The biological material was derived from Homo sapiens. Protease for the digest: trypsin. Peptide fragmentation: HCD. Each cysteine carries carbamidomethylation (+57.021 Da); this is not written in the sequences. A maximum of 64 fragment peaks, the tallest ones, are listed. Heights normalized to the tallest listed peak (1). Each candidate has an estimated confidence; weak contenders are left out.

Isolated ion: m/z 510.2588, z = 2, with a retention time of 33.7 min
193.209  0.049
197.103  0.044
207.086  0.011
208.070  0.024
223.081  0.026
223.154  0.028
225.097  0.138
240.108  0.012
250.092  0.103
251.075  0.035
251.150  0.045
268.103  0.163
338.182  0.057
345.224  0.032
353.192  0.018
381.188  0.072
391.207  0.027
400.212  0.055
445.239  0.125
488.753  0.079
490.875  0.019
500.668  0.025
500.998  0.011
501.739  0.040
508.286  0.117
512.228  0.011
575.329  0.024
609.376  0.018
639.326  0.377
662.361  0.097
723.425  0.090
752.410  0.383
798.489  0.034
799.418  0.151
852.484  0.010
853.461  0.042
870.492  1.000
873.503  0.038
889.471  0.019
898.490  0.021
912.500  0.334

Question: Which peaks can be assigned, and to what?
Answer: 240.108: a2; 250.092: b2-18; 268.103: b2; 345.224: y3; 353.192: a3; 381.188: b3; 445.239: y7^2; 501.739: parent-17^2; 508.286: y4; 512.228: b4; 639.326: y5; 752.410: y6; 889.471: y7

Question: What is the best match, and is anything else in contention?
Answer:
- (carb)-SHLMYAVR, probability 0.99

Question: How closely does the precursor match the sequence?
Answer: Calculation gives m/z 510.2582, hence an error of +1.2 ppm.